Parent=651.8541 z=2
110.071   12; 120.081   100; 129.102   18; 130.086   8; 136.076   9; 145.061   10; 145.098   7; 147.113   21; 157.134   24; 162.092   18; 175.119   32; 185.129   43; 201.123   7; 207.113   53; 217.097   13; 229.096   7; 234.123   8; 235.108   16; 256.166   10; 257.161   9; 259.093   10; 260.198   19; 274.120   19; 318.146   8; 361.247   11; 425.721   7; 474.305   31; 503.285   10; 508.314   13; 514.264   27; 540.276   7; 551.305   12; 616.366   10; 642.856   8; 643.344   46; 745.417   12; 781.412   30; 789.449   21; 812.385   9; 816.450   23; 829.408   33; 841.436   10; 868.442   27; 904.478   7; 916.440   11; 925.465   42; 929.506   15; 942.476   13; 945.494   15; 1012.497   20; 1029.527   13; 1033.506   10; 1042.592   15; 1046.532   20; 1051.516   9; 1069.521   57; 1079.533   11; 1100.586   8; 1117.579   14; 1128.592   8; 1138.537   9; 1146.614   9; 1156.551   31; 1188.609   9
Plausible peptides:
#1 RLEDLSDSIVR (99%)
Mods: none
Molecular formula: C54H95N17O20
Bonds covered: 7 of 10
Protein: Transmembrane emp24 domain-containing protein bai (bai, Q8SXY6)
Location: 140-150
Residues whose order the peaks leave open: L2-E3, L5-D7
Fragment ions: y1 175.119; y2-NH3 257.161; y4 474.305; b4 514.264; prec-H2O^2 642.856; prec-NH3^2 643.344; y7 789.449; b7-NH3 812.385; b7 829.408; y8 904.478; b8 916.440; b9-NH3 1012.497; b9 1029.527; b10 1128.592; y10 1146.614

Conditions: The sample was prepared from Drosophila melanogaster. Conditions of this sample: strain: Schneider 2 (S2) cells; material: cultured cells; medium: Sf-900II serum-free medium. Digestion: trypsin.